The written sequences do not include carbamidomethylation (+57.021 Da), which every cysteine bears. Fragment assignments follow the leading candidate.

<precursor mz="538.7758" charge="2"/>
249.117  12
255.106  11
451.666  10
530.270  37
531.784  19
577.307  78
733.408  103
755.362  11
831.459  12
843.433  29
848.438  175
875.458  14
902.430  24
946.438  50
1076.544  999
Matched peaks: 577.307 = y5, 733.408 = y6, 848.438 = y7, 755.362 = b7, 902.430 = b8, 946.438 = y8-NH3, 530.270 = precursor-NH3(2+), 1076.544 = precursor
Ranked matches: {"IDDRPSAFR": "high, 99%"}
Mods: none; Chemical formula: C46H73N15O15; Calculated monoisotopic mass: 1075.5411 Da; Mass error: -3.7 ppm; Share of listed intensity explained: 93%; Backbone bonds with an ion: 5 of 8; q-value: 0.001; Cleavage: one end was not made by the enzyme; Residues whose order the peaks leave open: I1-D2, P5-A7

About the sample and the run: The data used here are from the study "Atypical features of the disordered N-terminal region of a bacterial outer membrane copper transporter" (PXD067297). Material from Caulobacter vibrioides NA1000 was analysed. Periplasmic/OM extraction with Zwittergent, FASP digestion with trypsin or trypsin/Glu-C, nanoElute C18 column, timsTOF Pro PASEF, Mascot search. Sample details: strain: NA1000; medium: PYE. Digestion of the proteins employed trypsin. The measurements were made on timsTOF Pro.